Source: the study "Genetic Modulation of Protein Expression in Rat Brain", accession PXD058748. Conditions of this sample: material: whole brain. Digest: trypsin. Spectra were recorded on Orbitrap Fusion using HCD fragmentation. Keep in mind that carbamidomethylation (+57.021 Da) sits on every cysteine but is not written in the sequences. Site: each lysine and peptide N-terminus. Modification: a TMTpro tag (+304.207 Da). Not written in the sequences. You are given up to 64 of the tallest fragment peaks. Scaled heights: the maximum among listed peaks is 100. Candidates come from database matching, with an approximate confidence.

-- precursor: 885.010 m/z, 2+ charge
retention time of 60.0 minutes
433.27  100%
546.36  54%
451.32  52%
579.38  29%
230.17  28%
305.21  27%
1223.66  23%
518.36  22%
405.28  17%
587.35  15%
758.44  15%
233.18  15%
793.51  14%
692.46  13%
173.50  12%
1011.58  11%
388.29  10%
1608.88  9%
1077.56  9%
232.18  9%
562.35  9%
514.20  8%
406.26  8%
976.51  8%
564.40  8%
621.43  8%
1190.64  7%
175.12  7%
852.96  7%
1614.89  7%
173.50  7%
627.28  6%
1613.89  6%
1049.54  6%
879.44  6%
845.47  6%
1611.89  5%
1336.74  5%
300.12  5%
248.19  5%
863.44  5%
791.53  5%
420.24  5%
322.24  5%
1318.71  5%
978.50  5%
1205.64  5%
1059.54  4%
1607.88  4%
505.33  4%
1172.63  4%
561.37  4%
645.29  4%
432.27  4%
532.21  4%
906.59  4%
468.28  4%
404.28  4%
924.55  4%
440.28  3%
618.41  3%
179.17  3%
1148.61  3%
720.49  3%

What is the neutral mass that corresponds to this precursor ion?
Applying (m/z − 1.00728) × 2 yields 1768.005 Da.

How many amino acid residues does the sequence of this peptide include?
Its length is 10 residues.

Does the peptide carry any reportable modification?
No modification to report.

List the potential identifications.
{"QLPDSMTIQK": "confident"}

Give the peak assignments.
451.32 y1
579.38 y2
692.46 y3
793.51 y4
924.55 y5
1011.58 y6
1223.66 y8
1336.74 y9
433.27 b1
546.36 b2
758.44 b4
845.47 b5
976.51 b6
1077.56 b7
1190.64 b8
1318.71 b9
561.37 y2-18
562.35 y2-17
1059.54 b7-18
1172.63 b8-18
405.28 a1
518.36 a2
300.12 int PDS
532.21 int PDSMT
645.29 int PDSMTI
305.21 whole tag

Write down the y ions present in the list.
y1, y2, y3, y4, y5, y6, y8 and y9.